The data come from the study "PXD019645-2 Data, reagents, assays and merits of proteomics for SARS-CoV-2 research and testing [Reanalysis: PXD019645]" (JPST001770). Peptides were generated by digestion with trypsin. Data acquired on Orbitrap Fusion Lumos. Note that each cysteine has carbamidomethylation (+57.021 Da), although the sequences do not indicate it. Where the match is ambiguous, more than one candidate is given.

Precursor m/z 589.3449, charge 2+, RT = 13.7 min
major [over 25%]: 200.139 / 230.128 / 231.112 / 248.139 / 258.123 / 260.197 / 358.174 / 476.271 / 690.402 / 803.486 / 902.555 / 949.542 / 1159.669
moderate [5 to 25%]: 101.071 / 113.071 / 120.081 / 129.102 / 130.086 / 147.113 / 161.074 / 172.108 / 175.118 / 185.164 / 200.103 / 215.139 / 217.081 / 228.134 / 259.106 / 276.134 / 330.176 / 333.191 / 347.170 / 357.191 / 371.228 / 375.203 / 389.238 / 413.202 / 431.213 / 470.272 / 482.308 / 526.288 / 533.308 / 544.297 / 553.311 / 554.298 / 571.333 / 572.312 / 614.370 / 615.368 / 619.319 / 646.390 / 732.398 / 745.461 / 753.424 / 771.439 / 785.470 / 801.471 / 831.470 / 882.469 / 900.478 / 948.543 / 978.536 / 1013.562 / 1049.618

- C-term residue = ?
  Lysine, K.

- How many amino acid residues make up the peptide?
  Its length is 10 residues.

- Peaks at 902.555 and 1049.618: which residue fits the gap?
  Difference 147.063, in line with phenylalanine (F) (residue mass 147.068).

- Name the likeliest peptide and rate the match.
  QFVLTLSELK, probability 99%

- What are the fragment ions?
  {"a1": 101.071, "immonium F": 120.081, "y1-H2O": 129.102, "y1-NH3": 130.086, "y1": 147.113, "int. LT": 215.139, "int. SE": 217.081, "a2": 248.139, "b2-H2O": 258.123, "b2-NH3": 259.106, "y2": 260.197, "b2": 276.134, "b3-H2O": 357.191, "b3-NH3": 358.174, "y3-H2O": 371.228, "b3": 375.203, "y3": 389.238, "int. TLSE": 431.213, "b4-H2O": 470.272, "y4": 476.271, "b5-NH3": 572.312, "y6": 690.402, "b7-H2O": 771.439, "y7-H2O": 785.470, "y7": 803.486, "b8-H2O": 900.478, "y8": 902.555, "b9-H2O": 1013.562, "y9": 1049.618}

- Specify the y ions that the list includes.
  y1, y2, y3, y4, y6, y7, y8 and y9.